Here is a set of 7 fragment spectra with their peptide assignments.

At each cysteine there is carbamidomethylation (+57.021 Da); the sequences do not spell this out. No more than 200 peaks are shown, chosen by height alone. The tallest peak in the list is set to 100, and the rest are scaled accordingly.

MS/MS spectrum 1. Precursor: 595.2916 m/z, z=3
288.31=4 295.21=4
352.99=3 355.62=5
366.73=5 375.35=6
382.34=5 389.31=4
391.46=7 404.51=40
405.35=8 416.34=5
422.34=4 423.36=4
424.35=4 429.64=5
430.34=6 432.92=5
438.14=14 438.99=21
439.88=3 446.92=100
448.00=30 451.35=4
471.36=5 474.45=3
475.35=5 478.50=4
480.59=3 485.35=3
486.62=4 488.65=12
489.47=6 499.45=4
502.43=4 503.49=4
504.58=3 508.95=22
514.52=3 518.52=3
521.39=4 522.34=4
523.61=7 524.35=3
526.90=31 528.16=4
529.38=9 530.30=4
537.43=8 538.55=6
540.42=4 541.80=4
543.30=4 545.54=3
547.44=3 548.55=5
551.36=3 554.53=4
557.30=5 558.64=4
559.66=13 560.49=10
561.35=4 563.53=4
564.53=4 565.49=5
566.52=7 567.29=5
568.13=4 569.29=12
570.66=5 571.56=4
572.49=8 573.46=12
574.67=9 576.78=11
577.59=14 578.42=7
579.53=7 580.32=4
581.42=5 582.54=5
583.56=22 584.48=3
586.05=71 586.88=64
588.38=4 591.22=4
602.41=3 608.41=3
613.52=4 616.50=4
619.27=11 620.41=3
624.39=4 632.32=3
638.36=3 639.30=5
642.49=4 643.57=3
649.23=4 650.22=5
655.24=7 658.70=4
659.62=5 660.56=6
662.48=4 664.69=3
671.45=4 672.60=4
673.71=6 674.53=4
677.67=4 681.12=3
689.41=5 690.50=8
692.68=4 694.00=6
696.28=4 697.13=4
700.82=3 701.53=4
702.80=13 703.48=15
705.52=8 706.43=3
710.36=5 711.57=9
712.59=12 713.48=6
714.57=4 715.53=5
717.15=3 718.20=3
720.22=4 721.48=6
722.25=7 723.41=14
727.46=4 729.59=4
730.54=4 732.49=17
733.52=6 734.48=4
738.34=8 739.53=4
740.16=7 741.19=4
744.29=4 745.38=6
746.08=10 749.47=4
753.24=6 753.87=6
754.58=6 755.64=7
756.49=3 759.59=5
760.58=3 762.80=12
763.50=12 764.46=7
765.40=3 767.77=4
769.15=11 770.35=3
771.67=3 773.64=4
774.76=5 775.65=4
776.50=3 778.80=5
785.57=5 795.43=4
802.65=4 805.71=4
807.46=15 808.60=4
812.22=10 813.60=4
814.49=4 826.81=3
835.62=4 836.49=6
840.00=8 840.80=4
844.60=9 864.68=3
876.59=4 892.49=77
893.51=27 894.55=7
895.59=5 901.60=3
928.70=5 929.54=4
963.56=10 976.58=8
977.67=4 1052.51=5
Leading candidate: KQYQALCPGFWTER
Confidence: probable
Monoisotopic mass: 1782.8512 Da
Measured neutral mass: 1782.853 Da
Peak assignments: 446.92 y7^2 or b7^2, 526.90 y8^2, 583.56 y9^2, 619.27 b5, 620.41 b5 iso1, 690.50 b11^2, 732.49 b6, 733.52 b6 iso1, 738.34 y5, 739.53 y5 iso1, 795.43 y6, 892.49 y7 or b7, 1052.51 y8

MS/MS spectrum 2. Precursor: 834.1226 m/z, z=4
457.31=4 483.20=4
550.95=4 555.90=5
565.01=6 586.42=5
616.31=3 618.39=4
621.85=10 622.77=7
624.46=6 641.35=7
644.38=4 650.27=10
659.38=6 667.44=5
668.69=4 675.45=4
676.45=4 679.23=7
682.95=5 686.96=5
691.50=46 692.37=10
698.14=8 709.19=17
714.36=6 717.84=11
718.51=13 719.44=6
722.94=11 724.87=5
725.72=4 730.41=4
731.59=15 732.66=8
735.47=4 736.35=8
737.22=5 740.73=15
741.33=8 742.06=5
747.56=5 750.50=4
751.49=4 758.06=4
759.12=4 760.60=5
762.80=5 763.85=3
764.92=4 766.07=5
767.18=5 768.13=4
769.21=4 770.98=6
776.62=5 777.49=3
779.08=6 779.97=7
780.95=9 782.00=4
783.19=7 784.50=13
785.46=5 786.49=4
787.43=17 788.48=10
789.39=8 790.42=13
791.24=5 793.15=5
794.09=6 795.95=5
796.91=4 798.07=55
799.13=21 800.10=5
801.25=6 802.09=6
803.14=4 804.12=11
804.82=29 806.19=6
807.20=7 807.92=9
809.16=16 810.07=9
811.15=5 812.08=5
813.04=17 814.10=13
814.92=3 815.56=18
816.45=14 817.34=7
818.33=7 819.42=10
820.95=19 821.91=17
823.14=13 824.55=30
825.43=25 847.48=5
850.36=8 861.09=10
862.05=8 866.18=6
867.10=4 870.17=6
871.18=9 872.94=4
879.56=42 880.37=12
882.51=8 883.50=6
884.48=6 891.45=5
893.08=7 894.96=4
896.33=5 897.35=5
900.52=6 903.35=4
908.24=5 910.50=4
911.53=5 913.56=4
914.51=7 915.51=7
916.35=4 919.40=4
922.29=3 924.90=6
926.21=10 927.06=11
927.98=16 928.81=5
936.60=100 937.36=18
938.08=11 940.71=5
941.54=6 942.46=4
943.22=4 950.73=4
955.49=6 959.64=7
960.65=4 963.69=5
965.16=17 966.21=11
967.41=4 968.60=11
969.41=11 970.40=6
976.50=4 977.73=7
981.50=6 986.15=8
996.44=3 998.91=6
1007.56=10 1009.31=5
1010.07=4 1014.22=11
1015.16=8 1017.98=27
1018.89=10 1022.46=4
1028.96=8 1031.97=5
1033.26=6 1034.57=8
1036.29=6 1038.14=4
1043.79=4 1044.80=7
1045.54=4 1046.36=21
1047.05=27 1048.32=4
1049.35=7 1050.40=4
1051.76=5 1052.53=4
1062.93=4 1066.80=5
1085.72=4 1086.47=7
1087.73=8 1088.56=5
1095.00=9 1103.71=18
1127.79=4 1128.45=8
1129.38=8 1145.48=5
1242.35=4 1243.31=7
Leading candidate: YSQKDDLDYNGYNYNVPLQM[+15.9949]YDNNSKR
Confidence: secure
Monoisotopic mass: 3332.4680 Da
Measured neutral mass: 3332.461 Da
Peak assignments: 621.85 b10^2, 650.27 b11^2, 691.50 y11^2, 798.07 y13^2, 850.36 b7, 879.56 y14^2, 936.60 y15^2, 1017.98 y16^2, 1103.71 y18^2, 1128.45 b9

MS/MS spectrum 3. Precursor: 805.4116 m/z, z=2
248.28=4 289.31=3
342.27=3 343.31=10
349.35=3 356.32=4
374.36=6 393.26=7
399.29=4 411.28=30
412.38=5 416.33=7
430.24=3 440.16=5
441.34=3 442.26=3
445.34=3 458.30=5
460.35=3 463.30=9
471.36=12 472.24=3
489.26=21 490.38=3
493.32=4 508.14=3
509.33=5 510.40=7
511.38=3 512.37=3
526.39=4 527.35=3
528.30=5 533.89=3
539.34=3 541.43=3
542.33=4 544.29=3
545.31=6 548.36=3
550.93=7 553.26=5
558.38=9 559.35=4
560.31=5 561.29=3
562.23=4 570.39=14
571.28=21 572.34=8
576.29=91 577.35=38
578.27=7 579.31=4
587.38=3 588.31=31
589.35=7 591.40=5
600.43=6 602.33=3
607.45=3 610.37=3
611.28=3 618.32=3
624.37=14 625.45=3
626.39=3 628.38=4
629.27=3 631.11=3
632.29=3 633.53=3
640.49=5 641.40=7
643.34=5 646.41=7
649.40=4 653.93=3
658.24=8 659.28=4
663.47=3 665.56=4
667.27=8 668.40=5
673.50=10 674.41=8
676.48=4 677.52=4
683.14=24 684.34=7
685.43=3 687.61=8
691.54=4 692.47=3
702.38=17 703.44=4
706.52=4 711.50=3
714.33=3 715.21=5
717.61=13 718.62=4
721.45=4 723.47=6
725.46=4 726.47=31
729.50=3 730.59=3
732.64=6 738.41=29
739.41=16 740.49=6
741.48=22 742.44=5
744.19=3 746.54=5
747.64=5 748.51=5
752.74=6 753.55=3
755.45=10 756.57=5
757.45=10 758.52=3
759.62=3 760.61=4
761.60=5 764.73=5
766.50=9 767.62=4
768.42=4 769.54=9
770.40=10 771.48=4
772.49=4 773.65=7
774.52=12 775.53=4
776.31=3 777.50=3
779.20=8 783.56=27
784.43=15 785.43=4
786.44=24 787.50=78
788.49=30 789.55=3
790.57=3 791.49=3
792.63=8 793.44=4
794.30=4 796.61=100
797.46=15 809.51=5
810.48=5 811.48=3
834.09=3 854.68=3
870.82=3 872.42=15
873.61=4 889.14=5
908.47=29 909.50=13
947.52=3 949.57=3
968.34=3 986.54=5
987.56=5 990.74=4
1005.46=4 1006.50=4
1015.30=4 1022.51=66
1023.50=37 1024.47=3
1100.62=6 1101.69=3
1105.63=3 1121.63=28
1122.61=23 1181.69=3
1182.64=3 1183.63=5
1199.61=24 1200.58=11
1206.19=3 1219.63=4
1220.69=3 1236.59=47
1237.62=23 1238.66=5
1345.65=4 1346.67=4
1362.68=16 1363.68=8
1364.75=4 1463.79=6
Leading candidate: TGSKDVNVANNVYTK
Confidence: secure
Monoisotopic mass: 1608.8107 Da
Measured neutral mass: 1608.809 Da
Peak assignments: 393.26 y3-H2O, 411.28 y3, 412.38 y3 iso1, 471.36 b5-H2O, 489.26 b5, 490.38 b5 iso1, 493.32 y4-NH3, 510.40 y4, 511.38 y4 iso1, 560.31 a6, 570.39 b6-H2O, 571.28 b6-NH3, 572.34 b6-NH3 iso1, 588.31 b6, 589.35 b6 iso1, 624.37 y5, 625.45 y5 iso1, 683.14 y12^2, 702.38 b7, 703.44 b7 iso1, 726.47 y13^2, 738.41 y6, 739.41 y6 iso1, 796.61 parent-H2O^2, 809.51 y7, 872.42 b9, 873.61 b9 iso1, 908.47 y8, 909.50 y8 iso1, 986.54 b10, 1022.51 y9, 1023.50 y9 iso1, 1100.62 b11, 1101.69 b11 iso1, 1121.63 y10, 1122.61 y10 iso1, 1182.64 b12-NH3, 1199.61 b12, 1200.58 b12 iso1, 1219.63 y11-NH3, 1220.69 y11-NH3 iso1, 1236.59 y11, 1237.62 y11 iso1, 1345.65 b13-NH3, 1362.68 b13, 1363.68 b13 iso1, 1463.79 b14

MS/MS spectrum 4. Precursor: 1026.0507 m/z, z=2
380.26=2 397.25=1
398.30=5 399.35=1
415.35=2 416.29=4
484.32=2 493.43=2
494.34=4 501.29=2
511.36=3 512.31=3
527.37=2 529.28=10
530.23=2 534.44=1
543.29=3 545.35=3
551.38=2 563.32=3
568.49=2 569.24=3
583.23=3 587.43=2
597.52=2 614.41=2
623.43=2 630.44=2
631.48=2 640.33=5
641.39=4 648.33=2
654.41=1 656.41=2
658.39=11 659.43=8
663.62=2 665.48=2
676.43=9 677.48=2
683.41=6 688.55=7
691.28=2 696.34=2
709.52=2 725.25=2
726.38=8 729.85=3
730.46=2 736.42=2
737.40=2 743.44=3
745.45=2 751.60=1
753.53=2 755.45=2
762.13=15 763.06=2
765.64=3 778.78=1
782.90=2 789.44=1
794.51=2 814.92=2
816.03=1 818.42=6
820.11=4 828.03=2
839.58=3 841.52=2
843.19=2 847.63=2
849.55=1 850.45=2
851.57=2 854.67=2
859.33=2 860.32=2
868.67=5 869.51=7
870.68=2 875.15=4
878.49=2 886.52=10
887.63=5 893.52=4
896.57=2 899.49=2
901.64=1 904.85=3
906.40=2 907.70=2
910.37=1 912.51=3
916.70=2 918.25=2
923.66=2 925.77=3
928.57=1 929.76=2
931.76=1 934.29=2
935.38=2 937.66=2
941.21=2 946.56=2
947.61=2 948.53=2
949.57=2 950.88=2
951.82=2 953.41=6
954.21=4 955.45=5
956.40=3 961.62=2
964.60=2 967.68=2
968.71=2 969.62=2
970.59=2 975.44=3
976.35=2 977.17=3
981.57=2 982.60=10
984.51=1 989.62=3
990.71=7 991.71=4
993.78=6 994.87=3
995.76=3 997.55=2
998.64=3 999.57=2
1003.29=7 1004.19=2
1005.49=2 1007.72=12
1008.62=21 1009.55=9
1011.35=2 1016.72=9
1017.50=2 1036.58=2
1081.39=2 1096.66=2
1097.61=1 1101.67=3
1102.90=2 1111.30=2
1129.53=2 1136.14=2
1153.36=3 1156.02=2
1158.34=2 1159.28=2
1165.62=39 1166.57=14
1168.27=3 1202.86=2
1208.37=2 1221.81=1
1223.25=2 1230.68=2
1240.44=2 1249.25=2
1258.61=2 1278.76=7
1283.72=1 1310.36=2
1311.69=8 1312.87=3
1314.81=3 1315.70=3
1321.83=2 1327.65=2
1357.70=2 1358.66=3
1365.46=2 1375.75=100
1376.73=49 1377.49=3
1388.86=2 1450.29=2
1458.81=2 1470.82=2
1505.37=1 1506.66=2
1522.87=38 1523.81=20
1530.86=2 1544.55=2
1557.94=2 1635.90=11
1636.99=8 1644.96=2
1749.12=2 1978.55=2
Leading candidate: NSTIIFPLPINM[+15.9949]LSSIM[+15.9949]K
Confidence: secure
Monoisotopic mass: 2050.0843 Da
Measured neutral mass: 2050.087 Da
Peak assignments: 398.30 b4-H2O, 399.35 b4-H2O iso1, 416.29 b4, 494.34 y4, 501.29 a5, 511.36 b5-H2O, 512.31 b5-NH3, 529.28 b5, 530.23 b5 iso1, 563.32 y5-H2O, 648.33 a6, 658.39 b6-H2O, 676.43 b6, 677.48 b6 iso1, 745.45 a7, 762.13 y13^2, 818.42 y14^2, 841.52 y7, 869.51 b8-NH3, 870.68 b8-NH3 iso1, 886.52 b8, 887.63 b8 iso1, 955.45 y8, 956.40 y8 iso1, 1016.72 parent-H2O^2, 1165.62 y10, 1166.57 y10 iso1, 1278.76 y11, 1375.75 y12, 1376.73 y12 iso1, 1470.82 b13, 1522.87 y13, 1523.81 y13 iso1, 1557.94 b14, 1635.90 y14, 1636.99 y14 iso1

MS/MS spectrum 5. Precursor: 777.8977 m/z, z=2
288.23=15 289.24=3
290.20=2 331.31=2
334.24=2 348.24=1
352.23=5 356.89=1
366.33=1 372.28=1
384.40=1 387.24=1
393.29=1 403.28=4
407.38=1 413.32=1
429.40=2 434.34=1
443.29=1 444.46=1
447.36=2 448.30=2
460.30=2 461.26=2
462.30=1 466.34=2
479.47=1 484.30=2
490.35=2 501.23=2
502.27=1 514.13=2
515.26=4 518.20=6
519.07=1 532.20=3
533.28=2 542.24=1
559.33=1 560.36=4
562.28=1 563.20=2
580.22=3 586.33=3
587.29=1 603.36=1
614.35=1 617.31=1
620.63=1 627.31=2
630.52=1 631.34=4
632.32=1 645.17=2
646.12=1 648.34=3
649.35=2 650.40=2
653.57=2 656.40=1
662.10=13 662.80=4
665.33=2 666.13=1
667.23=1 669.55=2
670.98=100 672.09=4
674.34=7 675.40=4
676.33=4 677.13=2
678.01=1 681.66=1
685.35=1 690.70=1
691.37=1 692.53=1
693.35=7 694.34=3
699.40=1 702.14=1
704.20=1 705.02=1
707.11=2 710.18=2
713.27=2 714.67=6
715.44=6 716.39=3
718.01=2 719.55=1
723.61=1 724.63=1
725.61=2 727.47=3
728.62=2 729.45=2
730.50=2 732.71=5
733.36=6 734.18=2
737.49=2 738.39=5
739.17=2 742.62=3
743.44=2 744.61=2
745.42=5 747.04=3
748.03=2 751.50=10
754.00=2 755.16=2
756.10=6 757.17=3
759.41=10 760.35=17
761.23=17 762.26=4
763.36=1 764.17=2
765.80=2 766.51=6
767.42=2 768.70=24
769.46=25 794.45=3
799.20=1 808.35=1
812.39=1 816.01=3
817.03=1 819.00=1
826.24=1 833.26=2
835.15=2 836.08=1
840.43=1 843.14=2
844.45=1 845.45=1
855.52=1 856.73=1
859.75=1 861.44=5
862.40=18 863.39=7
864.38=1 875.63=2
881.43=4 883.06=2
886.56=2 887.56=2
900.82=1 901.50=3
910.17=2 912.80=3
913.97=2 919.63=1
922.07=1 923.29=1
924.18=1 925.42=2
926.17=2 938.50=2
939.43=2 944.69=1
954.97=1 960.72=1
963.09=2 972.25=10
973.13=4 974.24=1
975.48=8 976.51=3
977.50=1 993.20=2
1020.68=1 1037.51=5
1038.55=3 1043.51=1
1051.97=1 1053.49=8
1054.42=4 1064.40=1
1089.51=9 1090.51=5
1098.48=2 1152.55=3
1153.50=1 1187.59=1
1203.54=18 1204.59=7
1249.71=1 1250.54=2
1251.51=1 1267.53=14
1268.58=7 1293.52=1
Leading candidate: TLHNNLTSGVDDLR
Confidence: secure
Monoisotopic mass: 1553.7798 Da
Measured neutral mass: 1553.781 Da
Peak assignments: 288.23 y2, 352.23 b3, 403.28 y3, 501.23 y4-NH3, 518.20 y4, 519.07 y4 iso1, 563.20 b5-NH3, 580.22 b5, 670.98 y12^2, 674.34 y6, 676.33 b6-NH3, 677.13 b6-NH3 iso1, 693.35 b6, 694.34 b6 iso1, 761.23 y7, 762.26 y7 iso1, 768.70 parent-H2O^2, 794.45 b7, 862.40 y8, 881.43 b8, 975.48 y9, 976.51 y9 iso1, 1037.51 b10, 1038.55 b10 iso1, 1089.51 y10, 1090.51 y10 iso1, 1152.55 b11, 1153.50 b11 iso1, 1203.54 y11, 1204.59 y11 iso1, 1250.54 b12-NH3, 1251.51 b12-NH3 iso1, 1267.53 b12, 1268.58 b12 iso1

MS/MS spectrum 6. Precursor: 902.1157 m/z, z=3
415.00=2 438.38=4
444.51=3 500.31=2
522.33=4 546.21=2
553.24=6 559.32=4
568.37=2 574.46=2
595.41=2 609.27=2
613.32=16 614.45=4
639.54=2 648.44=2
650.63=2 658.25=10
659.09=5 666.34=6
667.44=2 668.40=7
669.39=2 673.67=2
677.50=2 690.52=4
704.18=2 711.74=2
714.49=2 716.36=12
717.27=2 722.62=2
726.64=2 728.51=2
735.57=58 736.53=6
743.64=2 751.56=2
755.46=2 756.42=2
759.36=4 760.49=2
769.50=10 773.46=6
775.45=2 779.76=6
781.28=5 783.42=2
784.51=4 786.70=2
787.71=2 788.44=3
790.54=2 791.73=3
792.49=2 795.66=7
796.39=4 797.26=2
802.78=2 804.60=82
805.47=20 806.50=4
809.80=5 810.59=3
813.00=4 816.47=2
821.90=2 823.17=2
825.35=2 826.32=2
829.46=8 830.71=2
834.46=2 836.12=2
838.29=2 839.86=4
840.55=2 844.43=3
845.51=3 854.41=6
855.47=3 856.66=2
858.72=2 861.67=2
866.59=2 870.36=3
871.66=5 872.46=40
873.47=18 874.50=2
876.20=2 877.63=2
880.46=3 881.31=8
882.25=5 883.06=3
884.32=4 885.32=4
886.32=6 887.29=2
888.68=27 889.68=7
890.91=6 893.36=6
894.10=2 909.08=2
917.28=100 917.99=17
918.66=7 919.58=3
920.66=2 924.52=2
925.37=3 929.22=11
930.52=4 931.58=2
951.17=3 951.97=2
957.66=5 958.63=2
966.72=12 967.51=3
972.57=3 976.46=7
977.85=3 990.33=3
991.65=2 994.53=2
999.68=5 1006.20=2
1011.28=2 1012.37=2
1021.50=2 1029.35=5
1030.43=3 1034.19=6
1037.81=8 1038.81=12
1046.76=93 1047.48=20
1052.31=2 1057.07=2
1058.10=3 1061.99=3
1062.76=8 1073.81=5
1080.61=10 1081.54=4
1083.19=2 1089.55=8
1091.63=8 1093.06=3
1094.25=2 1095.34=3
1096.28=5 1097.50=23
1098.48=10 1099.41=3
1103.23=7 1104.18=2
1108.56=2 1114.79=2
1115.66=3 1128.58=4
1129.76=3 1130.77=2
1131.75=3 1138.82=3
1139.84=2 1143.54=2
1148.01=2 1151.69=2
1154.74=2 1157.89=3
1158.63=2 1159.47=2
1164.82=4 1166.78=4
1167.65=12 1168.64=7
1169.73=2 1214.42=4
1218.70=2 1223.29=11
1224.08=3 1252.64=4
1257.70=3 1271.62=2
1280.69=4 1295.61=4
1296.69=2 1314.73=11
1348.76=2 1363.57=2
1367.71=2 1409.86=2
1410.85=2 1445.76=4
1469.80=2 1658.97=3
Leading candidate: LADEAICVGPAPTNQSYLNMDAILK
Confidence: secure
Monoisotopic mass: 2703.3248 Da
Measured neutral mass: 2703.325 Da
Peak assignments: 500.31 b5, 559.32 y5, 613.32 b6, 614.45 b6 iso1, 690.52 y6, 769.50 b15^2, 773.46 b7, 804.60 y7 or y14^2, 872.46 b8, 873.47 b8 iso1, 888.68 y16^2, 917.28 y17^2, 929.22 b9, 966.72 y18^2, 1037.81 y19-H2O^2, 1046.76 y19^2, 1080.61 y9, 1081.54 y9 iso1, 1097.50 b11, 1098.48 b11 iso1, 1167.65 y10, 1168.64 y10 iso1, 1223.29 b23^2

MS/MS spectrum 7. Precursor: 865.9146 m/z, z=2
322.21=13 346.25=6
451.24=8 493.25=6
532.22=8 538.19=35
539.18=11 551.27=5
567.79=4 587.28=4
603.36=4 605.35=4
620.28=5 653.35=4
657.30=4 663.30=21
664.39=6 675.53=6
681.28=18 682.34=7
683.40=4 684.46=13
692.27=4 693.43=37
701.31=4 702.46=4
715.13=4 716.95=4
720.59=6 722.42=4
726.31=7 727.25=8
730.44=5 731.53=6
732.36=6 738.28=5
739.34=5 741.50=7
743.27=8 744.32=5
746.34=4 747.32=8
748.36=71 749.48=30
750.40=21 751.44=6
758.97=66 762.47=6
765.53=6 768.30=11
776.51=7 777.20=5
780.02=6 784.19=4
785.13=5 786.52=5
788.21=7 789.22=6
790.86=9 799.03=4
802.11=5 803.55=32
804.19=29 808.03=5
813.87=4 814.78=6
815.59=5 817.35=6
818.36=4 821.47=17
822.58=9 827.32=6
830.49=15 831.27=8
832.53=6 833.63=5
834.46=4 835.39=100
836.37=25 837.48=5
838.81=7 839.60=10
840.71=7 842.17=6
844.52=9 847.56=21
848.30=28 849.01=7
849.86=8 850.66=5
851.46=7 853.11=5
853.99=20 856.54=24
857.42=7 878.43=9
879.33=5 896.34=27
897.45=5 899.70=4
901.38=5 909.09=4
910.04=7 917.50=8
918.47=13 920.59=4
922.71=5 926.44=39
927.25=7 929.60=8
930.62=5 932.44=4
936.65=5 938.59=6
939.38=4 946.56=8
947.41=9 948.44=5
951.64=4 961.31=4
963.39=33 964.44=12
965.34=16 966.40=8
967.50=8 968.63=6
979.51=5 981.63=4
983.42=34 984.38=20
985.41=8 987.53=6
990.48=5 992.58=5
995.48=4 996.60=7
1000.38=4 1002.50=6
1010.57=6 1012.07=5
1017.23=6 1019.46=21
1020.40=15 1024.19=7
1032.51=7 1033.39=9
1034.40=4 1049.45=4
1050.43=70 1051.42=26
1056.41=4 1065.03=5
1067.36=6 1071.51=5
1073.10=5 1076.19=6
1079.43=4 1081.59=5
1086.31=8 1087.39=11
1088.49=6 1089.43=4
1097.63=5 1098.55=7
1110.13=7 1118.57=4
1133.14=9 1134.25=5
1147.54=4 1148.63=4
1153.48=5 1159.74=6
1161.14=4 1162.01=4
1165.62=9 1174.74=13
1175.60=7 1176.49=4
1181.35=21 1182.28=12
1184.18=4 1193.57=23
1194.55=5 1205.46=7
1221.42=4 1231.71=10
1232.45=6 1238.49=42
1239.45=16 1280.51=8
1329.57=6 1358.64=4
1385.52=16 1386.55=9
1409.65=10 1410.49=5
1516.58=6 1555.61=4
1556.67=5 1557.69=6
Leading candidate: TLMFGMSQSPISEFR
Confidence: secure
Monoisotopic mass: 1729.8168 Da
Measured neutral mass: 1729.815 Da
Peak assignments: 322.21 y2, 451.24 y3, 493.25 b4, 532.22 b5-H2O, 538.19 y4, 539.18 y4 iso1, 663.30 b6-H2O, 664.39 b6-H2O iso1, 681.28 b6, 682.34 b6 iso1, 693.43 y12^2, 748.36 y6, 749.48 y6 iso1, 758.97 y13^2, 768.30 b7, 817.35 y7-H2O, 835.39 y7, 836.37 y7 iso1, 878.43 b8-H2O, 896.34 b8, 897.45 b8 iso1, 963.39 y8, 964.44 y8 iso1, 965.34 b9-H2O, 966.40 b9-H2O iso1, 983.42 b9, 984.38 b9 iso1, 1033.39 y9-NH3, 1034.40 y9-NH3 iso1, 1050.43 y9, 1051.42 y9 iso1, 1193.57 b11, 1194.55 b11 iso1, 1238.49 y11, 1239.45 y11 iso1, 1280.51 b12, 1385.52 y12, 1386.55 y12 iso1, 1409.65 b13, 1410.49 b13 iso1, 1556.67 b14, 1557.69 b14 iso1

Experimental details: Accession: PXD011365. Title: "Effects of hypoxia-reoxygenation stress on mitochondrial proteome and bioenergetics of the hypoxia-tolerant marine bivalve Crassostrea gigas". The biological source of the sample is Magallana gigas. Proteins were cut into peptides with trypsin. Fragment tolerance: 0.5 m/z.